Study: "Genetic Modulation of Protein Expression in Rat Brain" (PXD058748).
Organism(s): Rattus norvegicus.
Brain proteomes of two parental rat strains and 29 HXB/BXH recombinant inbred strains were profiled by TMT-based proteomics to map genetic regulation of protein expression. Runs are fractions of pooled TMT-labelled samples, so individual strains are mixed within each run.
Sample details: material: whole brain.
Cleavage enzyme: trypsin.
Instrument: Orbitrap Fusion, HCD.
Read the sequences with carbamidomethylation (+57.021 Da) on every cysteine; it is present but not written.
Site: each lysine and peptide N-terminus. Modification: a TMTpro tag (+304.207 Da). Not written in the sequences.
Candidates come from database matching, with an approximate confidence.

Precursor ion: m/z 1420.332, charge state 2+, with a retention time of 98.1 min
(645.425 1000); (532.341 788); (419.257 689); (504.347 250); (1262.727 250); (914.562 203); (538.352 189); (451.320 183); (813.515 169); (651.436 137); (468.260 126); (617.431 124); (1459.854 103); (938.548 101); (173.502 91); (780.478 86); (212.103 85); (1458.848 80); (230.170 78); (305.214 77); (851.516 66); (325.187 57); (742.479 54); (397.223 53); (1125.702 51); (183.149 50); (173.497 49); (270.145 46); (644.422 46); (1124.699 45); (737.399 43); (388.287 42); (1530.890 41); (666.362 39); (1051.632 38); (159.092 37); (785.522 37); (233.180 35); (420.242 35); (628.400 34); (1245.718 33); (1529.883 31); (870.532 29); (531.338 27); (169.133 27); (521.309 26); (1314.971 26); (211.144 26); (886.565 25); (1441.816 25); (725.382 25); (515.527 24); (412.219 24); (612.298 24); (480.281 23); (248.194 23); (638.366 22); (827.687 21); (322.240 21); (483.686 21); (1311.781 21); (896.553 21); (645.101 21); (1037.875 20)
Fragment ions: 451.320 is y1 +K; 538.352 is y2 +S; 651.436 is y3 +L; 780.478 is y4 +E; 851.516 is y5 +A; 938.548 is y6 +S; 1051.632 is y7 +L; 1262.727 is y9 +PN; 1458.848 is y11 +PV; 1529.883 is y12 +A; 419.257 is b1 +N; 532.341 is b2 +I; 645.425 is b3 +L; 742.479 is b4 +P; 813.515 is b5 +A; 914.562 is b6 +T; 1124.699 is b8 +PI; 1441.816 is y11-NH3; 628.400 is b3-NH3; 896.553 is b6-H2O; 504.347 is a2; 617.431 is a3; 785.522 is a5; 886.565 is a6; 183.149 is int(LP-CO); 211.144 is int(LP); 212.103 is int(PN); 270.145 is int(PAT); 325.187 is int(PNL); 397.223 is int(PIW); 412.219 is int(PNLS); 468.260 is int(PIWA); 480.281 is int(PATPI); 521.309 is int(PVPNL); 612.298 is int(PNLSAE); 666.362 is int(PATPIW); 159.092 is immonium W; 305.214 is tag ion; 1125.702 is b8 iso1; 1459.854 is y11 iso1; 1530.890 is y12 iso1
Proposed sequence: NILPATPIWAPVPNLSAELSK, 99%
Modifications: only the fixed ones; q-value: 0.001; Species: Rattus norvegicus; Observed mass: 2838.649 Da; Stretches of unproven order: P7-I8, P11-V12, P13-N14